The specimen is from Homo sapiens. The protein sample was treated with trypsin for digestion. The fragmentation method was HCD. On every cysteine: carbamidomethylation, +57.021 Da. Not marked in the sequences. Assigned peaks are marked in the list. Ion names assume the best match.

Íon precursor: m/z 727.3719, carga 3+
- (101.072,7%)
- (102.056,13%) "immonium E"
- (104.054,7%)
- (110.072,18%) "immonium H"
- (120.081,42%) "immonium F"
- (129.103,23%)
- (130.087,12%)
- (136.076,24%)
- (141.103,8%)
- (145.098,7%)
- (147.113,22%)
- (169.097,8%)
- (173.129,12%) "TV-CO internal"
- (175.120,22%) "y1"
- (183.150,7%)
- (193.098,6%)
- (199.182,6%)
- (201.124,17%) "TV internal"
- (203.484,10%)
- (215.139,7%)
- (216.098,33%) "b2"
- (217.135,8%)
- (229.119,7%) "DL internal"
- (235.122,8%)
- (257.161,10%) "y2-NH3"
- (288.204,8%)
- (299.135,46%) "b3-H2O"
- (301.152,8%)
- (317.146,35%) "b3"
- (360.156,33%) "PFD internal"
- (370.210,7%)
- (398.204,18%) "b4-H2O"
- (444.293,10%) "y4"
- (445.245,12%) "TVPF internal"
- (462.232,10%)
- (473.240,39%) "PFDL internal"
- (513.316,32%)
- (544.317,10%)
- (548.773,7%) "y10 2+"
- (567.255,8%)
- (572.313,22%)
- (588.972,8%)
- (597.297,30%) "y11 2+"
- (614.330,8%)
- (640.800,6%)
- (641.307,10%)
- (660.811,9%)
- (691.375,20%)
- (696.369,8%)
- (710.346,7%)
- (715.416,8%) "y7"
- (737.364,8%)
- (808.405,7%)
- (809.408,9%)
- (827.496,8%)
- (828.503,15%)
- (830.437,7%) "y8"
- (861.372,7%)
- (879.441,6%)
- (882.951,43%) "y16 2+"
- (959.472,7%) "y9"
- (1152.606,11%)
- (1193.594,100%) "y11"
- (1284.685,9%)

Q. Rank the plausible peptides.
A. TNTVPFDLVPHEDGVDVAVR (almost certain, 99%)

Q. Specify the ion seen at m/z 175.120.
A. The signal at m/z 175.120 corresponds to y1, namely the last residue (R), charge 1+.

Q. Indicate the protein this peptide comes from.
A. Mitochondrial ubiquitin ligase activator of NFKB 1 (MUL1, Q969V5), residues 121 to 140.

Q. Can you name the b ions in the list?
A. b2 and b3.

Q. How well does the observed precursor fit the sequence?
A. The expected m/z is 727.3709, making the error +1.3 ppm.